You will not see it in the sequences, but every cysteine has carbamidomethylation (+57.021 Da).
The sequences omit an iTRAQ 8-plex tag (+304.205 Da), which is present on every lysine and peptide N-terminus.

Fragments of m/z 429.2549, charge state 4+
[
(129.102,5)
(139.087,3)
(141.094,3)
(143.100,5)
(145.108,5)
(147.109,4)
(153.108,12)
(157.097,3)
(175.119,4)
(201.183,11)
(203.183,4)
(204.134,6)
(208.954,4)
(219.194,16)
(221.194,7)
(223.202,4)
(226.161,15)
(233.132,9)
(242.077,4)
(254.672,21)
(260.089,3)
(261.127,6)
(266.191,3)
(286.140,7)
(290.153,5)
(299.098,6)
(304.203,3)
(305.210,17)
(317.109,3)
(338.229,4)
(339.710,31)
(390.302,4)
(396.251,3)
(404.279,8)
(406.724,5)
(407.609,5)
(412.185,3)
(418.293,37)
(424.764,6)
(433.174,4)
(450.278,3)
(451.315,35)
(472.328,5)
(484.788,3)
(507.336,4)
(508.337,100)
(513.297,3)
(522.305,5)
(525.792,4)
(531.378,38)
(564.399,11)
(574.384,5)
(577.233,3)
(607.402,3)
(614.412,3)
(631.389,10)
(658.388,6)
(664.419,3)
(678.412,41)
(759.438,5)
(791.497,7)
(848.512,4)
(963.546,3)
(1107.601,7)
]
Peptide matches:
1. LLM[Oxidation]IGDSGVGK (prob. 0.99)
Molecular formula: C61[13C]14H132N18[15N]2O22S | Error: -3.0 ppm | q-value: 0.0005 | Species: Phaeodactylum tricornutum | Precursor neutral mass: 1712.990 Da
Peak assignments: GV-CO internal = 129.102; GV internal = 157.097; y1(2+) = 226.161; LM[Oxidation]-CO internal = 233.132; y2(2+) = 254.672; LM[Oxidation] internal = 261.127; IGD internal = 286.140; y3(2+) = 304.203; cleaved tag = 305.210; GDSG internal = 317.109; a1 = 390.302; b1 = 418.293; M[Oxidation]IGD internal = 433.174; y1 = 451.315; y2 = 508.337; b2 = 531.378; y3 = 607.402; b3-CH4SO = 614.412; y4 = 664.419; b3 = 678.412; b4 = 791.497; b5 = 848.512; b6 = 963.546; b8 = 1107.601

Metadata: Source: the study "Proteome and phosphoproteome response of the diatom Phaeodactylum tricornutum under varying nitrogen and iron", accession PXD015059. This one is from Phaeodactylum tricornutum. Enzymatic digestion was performed using trypsin. The mass spectrometer used for acquisition was LTQ Orbitrap Velos.